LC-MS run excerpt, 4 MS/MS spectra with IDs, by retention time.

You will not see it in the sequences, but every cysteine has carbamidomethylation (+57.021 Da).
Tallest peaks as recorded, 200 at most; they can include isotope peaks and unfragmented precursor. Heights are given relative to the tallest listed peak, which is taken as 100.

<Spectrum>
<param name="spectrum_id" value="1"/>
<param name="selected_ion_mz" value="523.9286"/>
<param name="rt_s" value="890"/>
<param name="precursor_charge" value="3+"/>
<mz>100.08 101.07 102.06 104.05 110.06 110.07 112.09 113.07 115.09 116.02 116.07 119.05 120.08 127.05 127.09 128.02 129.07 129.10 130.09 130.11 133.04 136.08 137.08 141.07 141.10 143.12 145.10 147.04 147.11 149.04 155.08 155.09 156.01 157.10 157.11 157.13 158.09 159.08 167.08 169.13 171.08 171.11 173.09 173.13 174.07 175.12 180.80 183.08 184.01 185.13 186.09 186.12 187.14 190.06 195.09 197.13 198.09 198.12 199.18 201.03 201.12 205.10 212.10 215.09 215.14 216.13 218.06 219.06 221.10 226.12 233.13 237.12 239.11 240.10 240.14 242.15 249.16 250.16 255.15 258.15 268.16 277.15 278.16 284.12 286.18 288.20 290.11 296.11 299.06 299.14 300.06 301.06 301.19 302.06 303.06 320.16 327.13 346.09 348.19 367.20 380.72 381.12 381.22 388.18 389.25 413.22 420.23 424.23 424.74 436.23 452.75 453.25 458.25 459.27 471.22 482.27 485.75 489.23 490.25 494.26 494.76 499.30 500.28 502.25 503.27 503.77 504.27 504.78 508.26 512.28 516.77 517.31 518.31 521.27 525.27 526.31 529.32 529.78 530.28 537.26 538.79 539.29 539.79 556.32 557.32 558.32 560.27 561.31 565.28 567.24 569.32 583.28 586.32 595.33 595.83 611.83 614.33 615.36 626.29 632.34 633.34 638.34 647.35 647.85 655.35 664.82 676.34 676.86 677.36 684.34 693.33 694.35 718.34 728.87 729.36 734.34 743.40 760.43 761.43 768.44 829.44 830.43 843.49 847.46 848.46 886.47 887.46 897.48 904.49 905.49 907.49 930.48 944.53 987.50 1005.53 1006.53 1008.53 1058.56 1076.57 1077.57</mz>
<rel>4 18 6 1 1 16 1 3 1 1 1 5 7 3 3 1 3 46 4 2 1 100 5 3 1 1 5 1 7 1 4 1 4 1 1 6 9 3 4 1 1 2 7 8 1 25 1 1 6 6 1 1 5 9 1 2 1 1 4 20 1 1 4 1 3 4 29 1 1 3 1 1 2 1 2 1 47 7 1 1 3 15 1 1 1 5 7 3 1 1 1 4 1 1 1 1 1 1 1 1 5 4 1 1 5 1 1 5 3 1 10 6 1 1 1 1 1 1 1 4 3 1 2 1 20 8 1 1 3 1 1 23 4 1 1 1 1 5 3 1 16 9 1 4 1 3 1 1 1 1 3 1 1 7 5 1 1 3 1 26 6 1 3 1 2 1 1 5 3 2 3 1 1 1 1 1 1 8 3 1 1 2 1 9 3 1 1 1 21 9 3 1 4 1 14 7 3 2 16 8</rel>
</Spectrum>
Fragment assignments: 175.12 -> y1 +R, 288.20 -> y2 +I, 389.25 -> y3 +T, 517.31 -> y4 +Q, 632.34 -> y5 +D, 760.43 -> y6 +K, 380.72 -> y6++, 847.46 -> y7 +S, 424.23 -> y7++, 904.49 -> y8 +G, 452.75 -> y8++, 1005.53 -> y9 +T, 503.27 -> y9++, 1076.57 -> y10 +A, 538.79 -> y10++, 595.33 -> y11++ +L, 676.86 -> y12++ +Y, 218.06 -> b2 +GC, 381.12 -> b3 +Y, 157.11 -> y1-H2O, 158.09 -> y1-NH3, 186.12 -> y3-H2O++, 500.28 -> y4-NH3, 743.40 -> y6-NH3, 886.47 -> y8-H2O, 887.46 -> y8-NH3, 494.26 -> y9-H2O++, 1058.56 -> y10-H2O, 529.78 -> y10-H2O++, 190.06 -> a2, 141.07 -> int TG-H2O, 145.10 -> int AT-CO, 155.08 -> int AT-H2O, 157.13 -> int LA-CO, 159.08 -> int TG, 173.09 -> int AT, 185.13 -> int LA, 187.14 -> int TI-CO, 197.13 -> int TI-H2O, 198.12 -> int SK-H2O, 215.14 -> int TI, 216.13 -> int SK, 249.16 -> int YL-CO, 268.16 -> int LAT-H2O, 277.15 -> int YL, 286.18 -> int LAT, 348.19 -> int YLA, 388.18 -> int GSKD, 101.07 -> immonium Q, 112.09 -> immonium R-NH3, 133.04 -> immonium C(cam), 136.08 -> immonium Y, 137.08 -> immonium Y iso1, 219.06 -> b2 iso1, 250.16 -> int YL-CO iso1, 278.16 -> int YL iso1, 381.22 -> y6++ iso1, 424.74 -> y7++ iso1, 453.25 -> y8++ iso1, 494.76 -> y9-H2O++ iso1, 503.77 -> y9++ iso1, 518.31 -> y4 iso1, 530.28 -> y10-H2O++ iso1, 539.29 -> y10++ iso1, 539.79 -> y10++ iso2, 595.83 -> y11++ iso1, 633.34 -> y5 iso1, 677.36 -> y12++ iso1, 761.43 -> y6 iso1, 848.46 -> y7 iso1, 905.49 -> y8 iso1, 1006.53 -> y9 iso1, 1077.57 -> y10 iso1
Suggested sequence: GCYLATGSKDQTIR - 0.99
Mods: only the fixed ones; Formula: C65H108N20O23S; Share of listed intensity explained: 67%; Bonds covered: 12 of 13; Source protein: Gem-associated protein 5 (GEMIN5, Q8TEQ6)

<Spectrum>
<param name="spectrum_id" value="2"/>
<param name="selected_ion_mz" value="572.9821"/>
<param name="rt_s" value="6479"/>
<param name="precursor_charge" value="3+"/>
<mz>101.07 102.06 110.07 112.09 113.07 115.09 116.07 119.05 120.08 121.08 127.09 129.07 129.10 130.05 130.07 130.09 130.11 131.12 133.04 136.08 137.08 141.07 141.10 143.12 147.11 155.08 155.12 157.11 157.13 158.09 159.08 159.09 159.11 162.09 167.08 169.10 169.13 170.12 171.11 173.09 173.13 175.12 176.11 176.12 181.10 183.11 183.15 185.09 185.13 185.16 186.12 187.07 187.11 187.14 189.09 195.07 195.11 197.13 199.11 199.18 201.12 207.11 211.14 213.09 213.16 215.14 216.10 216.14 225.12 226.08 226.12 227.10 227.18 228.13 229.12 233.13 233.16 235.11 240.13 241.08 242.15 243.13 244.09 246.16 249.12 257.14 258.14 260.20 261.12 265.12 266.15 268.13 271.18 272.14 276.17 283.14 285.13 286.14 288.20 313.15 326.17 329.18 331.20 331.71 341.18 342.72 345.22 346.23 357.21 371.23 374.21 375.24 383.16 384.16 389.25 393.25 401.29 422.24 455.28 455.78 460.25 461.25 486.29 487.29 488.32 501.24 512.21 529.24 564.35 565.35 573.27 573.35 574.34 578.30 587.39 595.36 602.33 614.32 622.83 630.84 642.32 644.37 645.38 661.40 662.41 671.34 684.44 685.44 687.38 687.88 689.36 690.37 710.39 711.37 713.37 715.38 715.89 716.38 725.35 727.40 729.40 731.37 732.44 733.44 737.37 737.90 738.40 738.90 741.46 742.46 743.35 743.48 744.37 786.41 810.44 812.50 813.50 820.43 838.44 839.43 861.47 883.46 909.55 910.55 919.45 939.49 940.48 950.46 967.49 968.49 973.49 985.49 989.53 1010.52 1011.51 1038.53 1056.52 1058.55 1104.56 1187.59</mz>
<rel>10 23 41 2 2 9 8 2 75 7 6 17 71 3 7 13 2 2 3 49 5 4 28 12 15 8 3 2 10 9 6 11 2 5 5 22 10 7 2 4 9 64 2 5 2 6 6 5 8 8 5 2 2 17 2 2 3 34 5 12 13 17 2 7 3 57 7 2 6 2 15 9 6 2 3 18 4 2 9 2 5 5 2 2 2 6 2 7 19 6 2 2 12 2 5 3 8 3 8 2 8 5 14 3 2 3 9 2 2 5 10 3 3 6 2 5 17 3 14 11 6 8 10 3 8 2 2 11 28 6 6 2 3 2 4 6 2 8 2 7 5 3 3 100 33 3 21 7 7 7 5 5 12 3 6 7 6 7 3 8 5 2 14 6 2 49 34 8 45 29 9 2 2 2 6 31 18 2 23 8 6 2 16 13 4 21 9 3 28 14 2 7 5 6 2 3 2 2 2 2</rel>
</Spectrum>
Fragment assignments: 175.12 -> y1 +R, 288.20 -> y2 +L, 401.29 -> y3 +L, 564.35 -> y4 +Y, 661.40 -> y5 +P, 331.20 -> y5++, 732.44 -> y6 +A, 989.53 -> y8 +QE, 1104.56 -> y9 +D, 630.84 -> y10++ +R, 687.38 -> y11++ +I, 737.90 -> y12++ +T, 243.13 -> b2 +EI, 985.49 -> b8, 1056.52 -> b9 +A, 157.11 -> y1-H2O, 158.09 -> y1-NH3, 271.18 -> y2-NH3, 644.37 -> y5-NH3, 422.24 -> y7-H2O++, 729.40 -> y12-NH3++, 225.12 -> b2-H2O, 326.17 -> b3-H2O, 595.36 -> b5-H2O, 710.39 -> b6-H2O, 711.37 -> b6-NH3, 838.44 -> b7-H2O, 967.49 -> b8-H2O, 1038.53 -> b9-H2O, 102.06 -> a1, 215.14 -> a2, 374.21 -> int PYL, 487.29 -> int PYLL, 529.24 -> int RDQE, 101.07 -> immonium Q, 112.09 -> immonium R-NH3, 136.08 -> immonium Y, 137.08 -> immonium Y iso1, 176.12 -> y1 iso1, 216.14 -> a2 iso1, 331.71 -> y5++ iso1, 565.35 -> y4 iso1, 662.41 -> y5 iso1, 687.88 -> y11++ iso1, 733.44 -> y6 iso1, 738.40 -> y12++ iso1, 738.90 -> y12++ iso2, 839.43 -> b7-H2O iso1, 968.49 -> b8-H2O iso1
Suggested sequence: EITIRDQEAPYLLR - 0.99
Mods: none; Formula: C76H125N21O24; Share of listed intensity explained: 38%; Bonds covered: 11 of 13; Source protein: Vascular endothelial growth factor receptor 1 (FLT1, P17948)

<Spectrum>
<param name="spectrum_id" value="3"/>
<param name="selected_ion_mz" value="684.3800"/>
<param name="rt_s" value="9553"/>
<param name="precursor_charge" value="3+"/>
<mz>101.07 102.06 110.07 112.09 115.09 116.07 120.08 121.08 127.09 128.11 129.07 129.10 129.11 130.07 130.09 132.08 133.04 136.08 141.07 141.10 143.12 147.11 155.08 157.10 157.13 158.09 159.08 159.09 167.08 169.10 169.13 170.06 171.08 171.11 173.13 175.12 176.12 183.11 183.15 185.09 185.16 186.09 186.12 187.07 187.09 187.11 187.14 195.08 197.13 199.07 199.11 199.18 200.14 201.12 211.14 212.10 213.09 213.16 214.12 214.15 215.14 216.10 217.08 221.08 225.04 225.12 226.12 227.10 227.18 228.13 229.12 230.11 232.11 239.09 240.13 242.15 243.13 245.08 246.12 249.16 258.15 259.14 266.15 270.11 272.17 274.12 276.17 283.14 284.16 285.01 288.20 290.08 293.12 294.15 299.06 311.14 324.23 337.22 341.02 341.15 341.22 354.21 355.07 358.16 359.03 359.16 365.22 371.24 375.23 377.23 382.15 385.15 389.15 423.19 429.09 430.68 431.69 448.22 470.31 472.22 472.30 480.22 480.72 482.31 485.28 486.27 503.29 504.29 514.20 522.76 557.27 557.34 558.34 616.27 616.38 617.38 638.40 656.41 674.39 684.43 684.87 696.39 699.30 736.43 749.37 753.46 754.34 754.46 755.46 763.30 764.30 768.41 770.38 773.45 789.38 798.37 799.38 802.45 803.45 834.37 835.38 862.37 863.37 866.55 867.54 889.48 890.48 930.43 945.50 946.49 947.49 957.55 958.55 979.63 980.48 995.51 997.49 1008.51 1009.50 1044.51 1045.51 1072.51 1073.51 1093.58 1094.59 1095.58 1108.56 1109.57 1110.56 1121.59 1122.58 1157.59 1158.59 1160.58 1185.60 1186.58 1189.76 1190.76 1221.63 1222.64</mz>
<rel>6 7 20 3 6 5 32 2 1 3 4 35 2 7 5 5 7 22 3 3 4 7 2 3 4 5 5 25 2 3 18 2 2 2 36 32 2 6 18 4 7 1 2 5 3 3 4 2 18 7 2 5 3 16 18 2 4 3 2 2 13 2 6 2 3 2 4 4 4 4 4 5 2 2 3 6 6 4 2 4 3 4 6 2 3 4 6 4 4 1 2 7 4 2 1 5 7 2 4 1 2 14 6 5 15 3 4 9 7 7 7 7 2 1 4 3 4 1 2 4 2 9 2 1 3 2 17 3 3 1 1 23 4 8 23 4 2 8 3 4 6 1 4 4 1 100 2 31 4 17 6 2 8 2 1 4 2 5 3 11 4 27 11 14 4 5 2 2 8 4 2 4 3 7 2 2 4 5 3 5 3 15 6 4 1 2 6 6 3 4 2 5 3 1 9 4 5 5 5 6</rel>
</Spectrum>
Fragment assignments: 175.12 -> y1 +R, 371.24 -> y3 +PV, 186.12 -> y3++, 470.31 -> y4 +V, 557.34 -> y5 +S, 656.41 -> y6 +V, 753.46 -> y7 +P, 377.23 -> y7++, 866.55 -> y8 +I, 979.63 -> y9 +I, 1189.76 -> y11 +PL, 472.22 -> b4, 616.27 -> b6 +SG, 763.30 -> b7 +M(ox), 382.15 -> b7++, 862.37 -> b8 +V, 431.69 -> b8++, 480.22 -> b9++ +P, 1072.51 -> b10 +L, 1185.60 -> b11 +I, 889.48 -> b17++, 158.09 -> y1-NH3, 354.21 -> y3-NH3, 638.40 -> y6-H2O, 736.43 -> y7-NH3, 699.30 -> b7-CH4SO, 798.37 -> b8-CH4SO, 1008.51 -> b10-CH4SO, 834.37 -> a8, 1044.51 -> a10, 266.15 -> int PVS-H2O, 284.16 -> int PVS, 324.23 -> int PLI, 102.06 -> immonium E, 112.09 -> immonium R-NH3, 129.11 -> immonium R, 176.12 -> y1 iso1, 480.72 -> b9++ iso1, 754.46 -> y7 iso1, 764.30 -> b7 iso1, 799.38 -> b8-CH4SO iso1, 863.37 -> b8 iso1, 1045.51 -> a10 iso1, 1073.51 -> b10 iso1, 1190.76 -> y11 iso1
Suggested sequence: AREDSGM(ox)VPLIIPVSVPVR - 0.99
Mods: oxidation on M7; Formula: C90H155N25O27S; Share of listed intensity explained: 36%; Bonds covered: 14 of 18; Source protein: Mitotic deacetylase-associated SANT domain protein (MIDEAS, Q6PJG2)

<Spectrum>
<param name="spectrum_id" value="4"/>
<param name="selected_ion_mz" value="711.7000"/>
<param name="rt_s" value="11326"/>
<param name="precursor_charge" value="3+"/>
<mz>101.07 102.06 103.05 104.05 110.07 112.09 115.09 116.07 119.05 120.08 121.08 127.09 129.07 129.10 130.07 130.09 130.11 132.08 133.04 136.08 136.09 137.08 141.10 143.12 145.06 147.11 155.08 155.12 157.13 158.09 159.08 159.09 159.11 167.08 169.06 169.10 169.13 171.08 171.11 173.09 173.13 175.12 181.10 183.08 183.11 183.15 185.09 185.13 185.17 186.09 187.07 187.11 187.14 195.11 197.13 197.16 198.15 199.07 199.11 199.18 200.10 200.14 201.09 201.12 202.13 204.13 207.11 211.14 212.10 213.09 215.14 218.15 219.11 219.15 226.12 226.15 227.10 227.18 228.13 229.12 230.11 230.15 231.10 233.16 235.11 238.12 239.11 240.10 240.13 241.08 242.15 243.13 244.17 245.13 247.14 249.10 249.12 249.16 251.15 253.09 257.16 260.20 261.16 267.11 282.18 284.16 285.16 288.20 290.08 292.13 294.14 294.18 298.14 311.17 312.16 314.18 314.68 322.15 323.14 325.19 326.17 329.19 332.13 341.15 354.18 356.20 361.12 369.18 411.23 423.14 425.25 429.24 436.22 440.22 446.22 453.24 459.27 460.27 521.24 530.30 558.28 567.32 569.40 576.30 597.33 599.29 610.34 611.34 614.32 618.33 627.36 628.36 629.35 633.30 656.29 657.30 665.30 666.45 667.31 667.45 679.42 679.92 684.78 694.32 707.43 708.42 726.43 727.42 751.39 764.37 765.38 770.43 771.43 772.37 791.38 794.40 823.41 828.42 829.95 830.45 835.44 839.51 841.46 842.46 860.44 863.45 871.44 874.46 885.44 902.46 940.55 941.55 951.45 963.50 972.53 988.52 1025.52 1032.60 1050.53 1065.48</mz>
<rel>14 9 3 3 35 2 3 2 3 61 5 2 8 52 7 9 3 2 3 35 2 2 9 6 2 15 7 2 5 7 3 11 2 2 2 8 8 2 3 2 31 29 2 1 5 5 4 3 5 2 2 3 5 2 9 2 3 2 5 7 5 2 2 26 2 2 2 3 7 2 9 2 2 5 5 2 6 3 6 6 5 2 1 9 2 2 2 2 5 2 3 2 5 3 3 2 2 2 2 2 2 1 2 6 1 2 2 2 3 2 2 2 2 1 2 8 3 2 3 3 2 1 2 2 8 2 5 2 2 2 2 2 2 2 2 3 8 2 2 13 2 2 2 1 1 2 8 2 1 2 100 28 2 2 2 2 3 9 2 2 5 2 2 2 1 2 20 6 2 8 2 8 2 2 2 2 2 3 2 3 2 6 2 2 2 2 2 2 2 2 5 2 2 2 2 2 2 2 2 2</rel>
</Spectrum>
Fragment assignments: 175.12 -> y1 +R, 459.27 -> y4 +GQV, 530.30 -> y5 +A, 627.36 -> y6 +P, 314.18 -> y6++, 726.43 -> y7 +V, 839.51 -> y8 +L, 940.55 -> y9 +T, 201.12 -> b2 +SL, 429.24 -> b4 +LD, 576.30 -> b5 +F, 158.09 -> y1-NH3, 257.16 -> y2-NH3, 610.34 -> y6-NH3, 183.11 -> b2-H2O, 411.23 -> b4-H2O, 173.13 -> a2, 226.12 -> int PAG, 285.16 -> int GQV, 325.19 -> int VPAG, 354.18 -> int PAGQ, 356.20 -> int AGQV, 361.12 -> int CEA, 453.24 -> int PAGQV, 101.07 -> immonium Q, 102.06 -> immonium E, 112.09 -> immonium R-NH3, 120.08 -> immonium F, 133.04 -> immonium C(cam), 121.08 -> immonium F iso1, 202.13 -> b2 iso1, 314.68 -> y6++ iso1, 611.34 -> y6-NH3 iso1, 628.36 -> y6 iso1, 941.55 -> y9 iso1
Suggested sequence: SLLDFCEAQQTLVPAGQVR isolated at M+1 - 0.90
Mods: only the fixed ones; Formula: C92H150N26O30S; Share of listed intensity explained: 41%; Bonds covered: 10 of 18; Source protein: 3'-5' exoribonuclease HELZ2 (HELZ2, Q9BYK8)

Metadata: The specimen is from Homo sapiens. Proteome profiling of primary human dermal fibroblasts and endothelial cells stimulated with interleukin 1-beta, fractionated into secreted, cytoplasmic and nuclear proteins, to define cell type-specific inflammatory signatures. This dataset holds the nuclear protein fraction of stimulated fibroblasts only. The proteins were cleaved with trypsin. Ion dissociation was performed by HCD.